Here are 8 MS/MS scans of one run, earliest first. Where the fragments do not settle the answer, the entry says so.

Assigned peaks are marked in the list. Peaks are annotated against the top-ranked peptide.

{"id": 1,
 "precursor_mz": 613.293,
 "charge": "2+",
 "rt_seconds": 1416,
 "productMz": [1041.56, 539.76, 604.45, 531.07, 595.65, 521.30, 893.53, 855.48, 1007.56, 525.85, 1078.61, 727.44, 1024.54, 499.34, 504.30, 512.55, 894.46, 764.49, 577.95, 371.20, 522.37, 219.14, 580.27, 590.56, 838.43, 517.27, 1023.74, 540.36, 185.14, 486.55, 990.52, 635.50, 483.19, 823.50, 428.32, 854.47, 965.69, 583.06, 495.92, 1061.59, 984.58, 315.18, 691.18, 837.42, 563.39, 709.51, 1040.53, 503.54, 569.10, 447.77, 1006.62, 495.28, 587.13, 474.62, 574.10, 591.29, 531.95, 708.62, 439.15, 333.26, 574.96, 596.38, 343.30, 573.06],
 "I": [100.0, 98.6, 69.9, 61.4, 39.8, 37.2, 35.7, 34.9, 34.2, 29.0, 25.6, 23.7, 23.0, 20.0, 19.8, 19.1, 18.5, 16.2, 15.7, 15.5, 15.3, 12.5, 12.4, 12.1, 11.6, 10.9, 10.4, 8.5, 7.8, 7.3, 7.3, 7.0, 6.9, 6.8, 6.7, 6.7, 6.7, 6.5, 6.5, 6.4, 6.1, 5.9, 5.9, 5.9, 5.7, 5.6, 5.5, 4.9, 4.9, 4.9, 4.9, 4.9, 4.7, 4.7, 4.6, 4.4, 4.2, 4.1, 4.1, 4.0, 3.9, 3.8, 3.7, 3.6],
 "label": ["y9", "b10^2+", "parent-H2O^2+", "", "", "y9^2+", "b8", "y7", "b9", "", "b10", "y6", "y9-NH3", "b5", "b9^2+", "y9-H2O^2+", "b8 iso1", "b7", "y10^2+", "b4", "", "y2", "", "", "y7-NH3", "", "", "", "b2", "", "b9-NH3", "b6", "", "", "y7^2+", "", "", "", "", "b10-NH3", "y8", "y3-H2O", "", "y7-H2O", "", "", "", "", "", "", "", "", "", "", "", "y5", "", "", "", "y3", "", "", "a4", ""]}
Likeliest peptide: AIGEQK[Label:13C(6)15N(2)]EENAE
Chance of being right: 0.99
Cleavages seen: 10 of 10
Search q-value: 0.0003
Source protein: Large ribosomal subunit protein uL10 (rplJ, A6QEJ1)
Position in protein: 156-166
Taxon: Staphylococcus aureus
Measured neutral mass: 1224.571 Da
Order taken from the database: none

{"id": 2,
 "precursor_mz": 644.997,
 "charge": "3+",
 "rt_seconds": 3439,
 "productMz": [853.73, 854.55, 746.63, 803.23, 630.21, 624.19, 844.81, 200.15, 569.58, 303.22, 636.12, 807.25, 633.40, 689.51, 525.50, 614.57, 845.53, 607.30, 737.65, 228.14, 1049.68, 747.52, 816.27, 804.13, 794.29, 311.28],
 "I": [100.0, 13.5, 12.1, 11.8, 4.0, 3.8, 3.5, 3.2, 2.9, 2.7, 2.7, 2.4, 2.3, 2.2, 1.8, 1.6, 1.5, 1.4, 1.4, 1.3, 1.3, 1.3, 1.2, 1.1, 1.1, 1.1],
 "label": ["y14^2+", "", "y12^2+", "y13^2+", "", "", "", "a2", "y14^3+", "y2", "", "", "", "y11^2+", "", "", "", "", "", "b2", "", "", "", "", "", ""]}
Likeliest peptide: [Carbamidomethyl]-GITINTSHIEYQTDKR
Chance of being right: 0.35
Other possibilities: anything else (0.65)
Measured neutral mass: 1931.969 Da

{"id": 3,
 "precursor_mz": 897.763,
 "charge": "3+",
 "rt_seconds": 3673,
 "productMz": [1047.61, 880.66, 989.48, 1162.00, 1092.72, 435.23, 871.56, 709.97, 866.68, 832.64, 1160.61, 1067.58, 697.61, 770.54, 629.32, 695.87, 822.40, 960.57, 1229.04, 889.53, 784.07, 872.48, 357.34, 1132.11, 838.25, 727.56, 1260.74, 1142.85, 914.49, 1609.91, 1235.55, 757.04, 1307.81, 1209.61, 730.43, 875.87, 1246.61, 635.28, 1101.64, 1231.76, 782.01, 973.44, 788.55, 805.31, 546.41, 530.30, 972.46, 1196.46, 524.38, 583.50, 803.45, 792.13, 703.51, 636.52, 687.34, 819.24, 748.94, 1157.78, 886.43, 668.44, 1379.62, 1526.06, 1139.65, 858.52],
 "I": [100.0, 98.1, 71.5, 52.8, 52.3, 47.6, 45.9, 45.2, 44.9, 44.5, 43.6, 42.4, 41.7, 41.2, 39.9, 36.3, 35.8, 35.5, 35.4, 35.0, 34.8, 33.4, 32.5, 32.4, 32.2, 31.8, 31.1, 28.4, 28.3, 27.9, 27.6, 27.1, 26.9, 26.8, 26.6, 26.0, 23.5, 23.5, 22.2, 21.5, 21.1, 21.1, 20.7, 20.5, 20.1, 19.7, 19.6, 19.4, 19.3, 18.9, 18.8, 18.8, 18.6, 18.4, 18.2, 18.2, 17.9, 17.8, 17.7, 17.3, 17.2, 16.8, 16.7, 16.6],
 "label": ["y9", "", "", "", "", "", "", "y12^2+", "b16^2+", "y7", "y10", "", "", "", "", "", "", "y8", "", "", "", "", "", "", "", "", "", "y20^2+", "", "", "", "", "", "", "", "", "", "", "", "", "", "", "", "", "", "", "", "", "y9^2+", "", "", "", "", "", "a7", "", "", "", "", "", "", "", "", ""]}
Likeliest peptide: EAAK[Label:13C(6)15N(2)]GYSAEQMVEELSQDFTNISK[Label:13C(6)15N(2)]
Chance of being right: 0.75
Other possibilities: anything else (0.25)
Measured neutral mass: 2690.267 Da

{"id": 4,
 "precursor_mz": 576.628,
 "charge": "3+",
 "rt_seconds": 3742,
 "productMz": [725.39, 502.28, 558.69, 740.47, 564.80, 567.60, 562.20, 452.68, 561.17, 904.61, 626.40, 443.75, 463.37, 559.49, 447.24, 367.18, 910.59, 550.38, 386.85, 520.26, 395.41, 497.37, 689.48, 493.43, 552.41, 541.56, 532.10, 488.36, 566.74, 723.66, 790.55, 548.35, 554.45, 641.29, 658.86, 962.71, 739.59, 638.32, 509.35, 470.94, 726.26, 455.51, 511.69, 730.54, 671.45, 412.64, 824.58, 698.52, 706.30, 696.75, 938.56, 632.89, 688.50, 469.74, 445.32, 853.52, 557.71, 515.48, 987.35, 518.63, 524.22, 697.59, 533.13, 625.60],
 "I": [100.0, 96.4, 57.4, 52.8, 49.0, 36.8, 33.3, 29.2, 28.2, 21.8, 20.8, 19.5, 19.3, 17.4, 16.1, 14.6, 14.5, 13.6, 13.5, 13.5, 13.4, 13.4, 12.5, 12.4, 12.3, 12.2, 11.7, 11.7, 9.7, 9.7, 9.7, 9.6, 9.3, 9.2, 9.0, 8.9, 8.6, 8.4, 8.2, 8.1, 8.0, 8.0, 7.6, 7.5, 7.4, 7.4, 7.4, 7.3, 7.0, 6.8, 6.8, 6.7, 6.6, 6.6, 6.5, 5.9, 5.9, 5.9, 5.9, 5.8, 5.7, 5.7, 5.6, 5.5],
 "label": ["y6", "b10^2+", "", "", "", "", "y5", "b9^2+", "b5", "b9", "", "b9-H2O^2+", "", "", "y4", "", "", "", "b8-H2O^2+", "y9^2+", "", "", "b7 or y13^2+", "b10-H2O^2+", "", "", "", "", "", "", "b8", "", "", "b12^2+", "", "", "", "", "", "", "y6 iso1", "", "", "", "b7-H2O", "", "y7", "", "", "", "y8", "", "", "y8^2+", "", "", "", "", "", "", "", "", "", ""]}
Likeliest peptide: [Carbamidomethyl]-VGHLPGATNVYDVNSK
Chance of being right: 0.35
Other possibilities: VGH[Carbamidomethyl]LPGATNVYDVNSK (0.30); anything else (0.35)
Too few site-determining ions to place the modification firmly.
Measured neutral mass: 1726.862 Da

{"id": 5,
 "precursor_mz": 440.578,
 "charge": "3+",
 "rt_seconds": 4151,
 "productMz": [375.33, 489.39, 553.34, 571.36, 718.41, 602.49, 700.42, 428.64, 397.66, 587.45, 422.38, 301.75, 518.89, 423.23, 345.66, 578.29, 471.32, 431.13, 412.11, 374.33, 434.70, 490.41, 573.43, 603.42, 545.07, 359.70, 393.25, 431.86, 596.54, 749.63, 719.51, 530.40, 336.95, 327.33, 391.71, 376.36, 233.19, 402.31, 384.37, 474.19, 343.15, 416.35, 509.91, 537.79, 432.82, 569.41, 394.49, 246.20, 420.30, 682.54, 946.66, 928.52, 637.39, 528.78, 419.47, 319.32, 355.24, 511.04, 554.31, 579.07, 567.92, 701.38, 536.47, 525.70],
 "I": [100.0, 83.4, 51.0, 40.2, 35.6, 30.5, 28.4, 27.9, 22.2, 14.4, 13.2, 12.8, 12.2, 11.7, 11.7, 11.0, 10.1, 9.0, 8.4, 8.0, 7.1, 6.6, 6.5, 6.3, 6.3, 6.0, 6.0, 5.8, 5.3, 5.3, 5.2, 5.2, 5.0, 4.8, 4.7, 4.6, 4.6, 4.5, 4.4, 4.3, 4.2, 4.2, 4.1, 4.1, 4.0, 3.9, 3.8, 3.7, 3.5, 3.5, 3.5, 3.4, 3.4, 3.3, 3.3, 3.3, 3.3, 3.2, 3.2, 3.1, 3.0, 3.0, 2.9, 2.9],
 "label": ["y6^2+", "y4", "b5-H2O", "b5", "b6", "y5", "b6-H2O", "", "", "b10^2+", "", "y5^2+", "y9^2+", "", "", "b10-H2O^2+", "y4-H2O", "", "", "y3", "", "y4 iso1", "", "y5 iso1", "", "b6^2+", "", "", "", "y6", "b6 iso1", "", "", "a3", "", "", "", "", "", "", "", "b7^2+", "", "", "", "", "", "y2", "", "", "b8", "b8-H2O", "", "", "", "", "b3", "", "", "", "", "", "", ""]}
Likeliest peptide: [Delta:H(2)C(2)]-EKATDFIDKVK
Chance of being right: 0.90
Cleavages seen: 8 of 10
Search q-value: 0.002
Source protein: UPF0337 protein SAV0840 (SAV0840, Q99VG5)
Position in protein: 49-59
Taxon: Staphylococcus aureus
Measured neutral mass: 1318.712 Da
Order taken from the database: E1-K2, T4-D5

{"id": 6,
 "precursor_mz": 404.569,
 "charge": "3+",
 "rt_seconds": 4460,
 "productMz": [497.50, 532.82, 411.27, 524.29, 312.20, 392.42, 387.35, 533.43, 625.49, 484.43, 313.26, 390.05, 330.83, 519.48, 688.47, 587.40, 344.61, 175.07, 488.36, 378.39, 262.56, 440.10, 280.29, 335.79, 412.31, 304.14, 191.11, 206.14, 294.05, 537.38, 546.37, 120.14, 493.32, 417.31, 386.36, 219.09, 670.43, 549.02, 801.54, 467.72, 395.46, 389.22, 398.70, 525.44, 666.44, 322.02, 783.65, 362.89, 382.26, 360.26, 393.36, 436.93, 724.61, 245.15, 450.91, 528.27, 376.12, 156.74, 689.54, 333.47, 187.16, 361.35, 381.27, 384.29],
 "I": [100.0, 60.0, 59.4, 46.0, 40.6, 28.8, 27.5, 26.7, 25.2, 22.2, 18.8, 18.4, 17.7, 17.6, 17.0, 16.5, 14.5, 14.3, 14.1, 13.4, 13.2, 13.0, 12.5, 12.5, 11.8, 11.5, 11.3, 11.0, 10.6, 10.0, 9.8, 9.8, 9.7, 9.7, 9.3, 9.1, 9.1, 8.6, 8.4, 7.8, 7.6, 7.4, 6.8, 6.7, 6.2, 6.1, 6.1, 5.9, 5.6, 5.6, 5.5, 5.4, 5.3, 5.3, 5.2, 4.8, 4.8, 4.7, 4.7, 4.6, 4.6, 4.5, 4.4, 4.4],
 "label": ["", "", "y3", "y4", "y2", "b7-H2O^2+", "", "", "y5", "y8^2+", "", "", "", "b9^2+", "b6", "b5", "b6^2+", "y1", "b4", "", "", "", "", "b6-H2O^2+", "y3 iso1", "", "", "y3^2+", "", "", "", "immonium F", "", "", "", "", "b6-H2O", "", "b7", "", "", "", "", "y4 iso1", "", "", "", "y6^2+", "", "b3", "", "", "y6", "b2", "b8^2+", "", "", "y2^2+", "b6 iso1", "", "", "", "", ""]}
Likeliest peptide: [Delta:H(2)C(2)]-FADKVTIVHR
Chance of being right: 0.45
Other possibilities: anything else (0.55)
Measured neutral mass: 1210.685 Da

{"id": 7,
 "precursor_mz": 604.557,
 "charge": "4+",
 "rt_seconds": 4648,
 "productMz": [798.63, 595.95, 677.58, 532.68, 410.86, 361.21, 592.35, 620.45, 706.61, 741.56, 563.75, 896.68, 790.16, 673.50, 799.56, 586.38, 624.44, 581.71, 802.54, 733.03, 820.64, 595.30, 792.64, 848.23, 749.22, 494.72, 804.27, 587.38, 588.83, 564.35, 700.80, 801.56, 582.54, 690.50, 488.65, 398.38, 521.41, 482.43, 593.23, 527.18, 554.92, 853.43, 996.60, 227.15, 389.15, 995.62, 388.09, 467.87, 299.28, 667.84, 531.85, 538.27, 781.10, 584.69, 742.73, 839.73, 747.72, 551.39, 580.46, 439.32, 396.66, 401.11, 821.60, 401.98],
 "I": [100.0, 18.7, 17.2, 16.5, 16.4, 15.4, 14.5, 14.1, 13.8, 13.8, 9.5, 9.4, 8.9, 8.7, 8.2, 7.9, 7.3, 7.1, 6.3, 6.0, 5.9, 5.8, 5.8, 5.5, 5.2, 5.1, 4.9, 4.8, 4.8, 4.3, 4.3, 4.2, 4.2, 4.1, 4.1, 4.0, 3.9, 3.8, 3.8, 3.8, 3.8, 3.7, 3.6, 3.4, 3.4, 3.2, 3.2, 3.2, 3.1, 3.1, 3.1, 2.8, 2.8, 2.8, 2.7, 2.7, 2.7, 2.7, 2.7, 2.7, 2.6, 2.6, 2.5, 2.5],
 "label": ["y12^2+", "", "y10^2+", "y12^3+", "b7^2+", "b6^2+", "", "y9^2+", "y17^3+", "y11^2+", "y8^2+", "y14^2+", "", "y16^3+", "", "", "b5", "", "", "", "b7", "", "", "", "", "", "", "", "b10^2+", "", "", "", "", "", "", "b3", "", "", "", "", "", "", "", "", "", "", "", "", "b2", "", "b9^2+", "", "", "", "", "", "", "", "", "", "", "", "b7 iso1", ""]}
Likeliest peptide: [Carbamidomethyl]-LKVPEPVNQNIYEMNREER
Chance of being right: 0.85
Other possibilities: anything else (0.15)
Cleavages seen: 9 of 18
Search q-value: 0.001
Measured neutral mass: 2414.199 Da
Order taken from the database: L1-K2, P4-E5, Y12-R19

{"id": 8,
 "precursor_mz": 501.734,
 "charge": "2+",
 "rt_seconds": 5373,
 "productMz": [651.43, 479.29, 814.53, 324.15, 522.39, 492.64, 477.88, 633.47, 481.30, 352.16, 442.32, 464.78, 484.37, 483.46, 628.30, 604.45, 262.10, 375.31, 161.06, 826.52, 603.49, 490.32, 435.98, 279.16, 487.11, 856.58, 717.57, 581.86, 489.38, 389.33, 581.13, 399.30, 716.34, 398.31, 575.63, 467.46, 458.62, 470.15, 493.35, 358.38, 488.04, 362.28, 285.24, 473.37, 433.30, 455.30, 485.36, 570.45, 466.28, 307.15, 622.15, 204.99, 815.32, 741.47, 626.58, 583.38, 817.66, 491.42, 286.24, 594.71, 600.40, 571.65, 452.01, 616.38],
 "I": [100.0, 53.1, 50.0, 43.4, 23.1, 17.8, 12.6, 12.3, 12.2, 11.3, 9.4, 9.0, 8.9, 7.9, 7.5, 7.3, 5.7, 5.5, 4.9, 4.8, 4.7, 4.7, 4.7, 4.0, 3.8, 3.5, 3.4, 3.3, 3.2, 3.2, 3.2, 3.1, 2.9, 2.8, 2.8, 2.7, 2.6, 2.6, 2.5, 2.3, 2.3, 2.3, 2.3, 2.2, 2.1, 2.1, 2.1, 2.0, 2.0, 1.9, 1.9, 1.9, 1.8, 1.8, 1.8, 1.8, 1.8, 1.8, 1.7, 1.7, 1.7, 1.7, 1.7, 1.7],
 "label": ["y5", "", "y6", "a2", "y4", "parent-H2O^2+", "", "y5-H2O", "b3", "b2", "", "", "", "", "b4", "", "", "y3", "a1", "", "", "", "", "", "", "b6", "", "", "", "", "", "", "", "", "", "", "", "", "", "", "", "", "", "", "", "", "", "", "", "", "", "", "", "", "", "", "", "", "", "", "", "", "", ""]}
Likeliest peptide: [Carbamidomethyl]-MYEFLDK
Chance of being right: 0.75
Other possibilities: anything else (0.25)
Measured neutral mass: 1001.453 Da

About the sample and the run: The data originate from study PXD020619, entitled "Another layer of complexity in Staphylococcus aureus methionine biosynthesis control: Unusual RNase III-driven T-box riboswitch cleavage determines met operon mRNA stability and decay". The analysed material came from Staphylococcus aureus subsp. aureus str. Newman. The digest was prepared with trypsin. Fragmentation by CID. Fragment masses are of low resolution, good to about 0.5 m/z.